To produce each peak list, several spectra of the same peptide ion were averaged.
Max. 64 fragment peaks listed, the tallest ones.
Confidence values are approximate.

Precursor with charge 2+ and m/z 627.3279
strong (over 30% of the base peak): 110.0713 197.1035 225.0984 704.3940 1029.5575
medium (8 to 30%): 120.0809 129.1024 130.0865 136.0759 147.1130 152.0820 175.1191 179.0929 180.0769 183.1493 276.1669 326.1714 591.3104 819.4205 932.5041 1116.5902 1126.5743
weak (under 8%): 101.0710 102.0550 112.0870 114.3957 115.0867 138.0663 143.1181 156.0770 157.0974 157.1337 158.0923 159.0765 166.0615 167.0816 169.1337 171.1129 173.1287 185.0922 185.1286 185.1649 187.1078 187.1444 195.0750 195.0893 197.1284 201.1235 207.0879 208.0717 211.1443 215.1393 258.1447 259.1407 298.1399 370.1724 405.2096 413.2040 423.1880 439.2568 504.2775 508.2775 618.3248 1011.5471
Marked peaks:
- 102.0550: imm(E)
- 110.0713: imm(H)
- 112.0870: imm(R-NH3)
- 157.0974: int(SP-CO)
- 158.0923: y1-NH3
- 167.0816: int(SP-H2O)
- 173.1287: int(LS-CO)
- 175.1191: y1
- 183.1493: int(PI-CO)
- 185.0922: int(SP)
- 187.1078: int(SV)
- 197.1035: a2
- 201.1235: int(LS)
- 207.0879: b2-H2O
- 211.1443: int(PI)
- 225.0984: b2
- 259.1407: y2-NH3
- 276.1669: y2
- 326.1714: int(PID)
- 405.2096: y3
- 413.2040: int(SPID)
- 439.2568: int(PIDL)
- 504.2775: y4
- 591.3104: y5
- 618.3248: precursor-H2O++
- 704.3940: y6
- 819.4205: y7
- 932.5041: y8
- 1011.5471: y9-H2O
- 1029.5575: y9
- 1116.5902: y10
Putative peptide: HSPIDLSVETR - 99%
Mods: none
Molecular formula: C53H88N16O19
Protein's organism: Escherichia coli
Order not fixed by the main ion series: none

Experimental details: Sample organism: Escherichia coli. MS/MS fragmentation: HCD.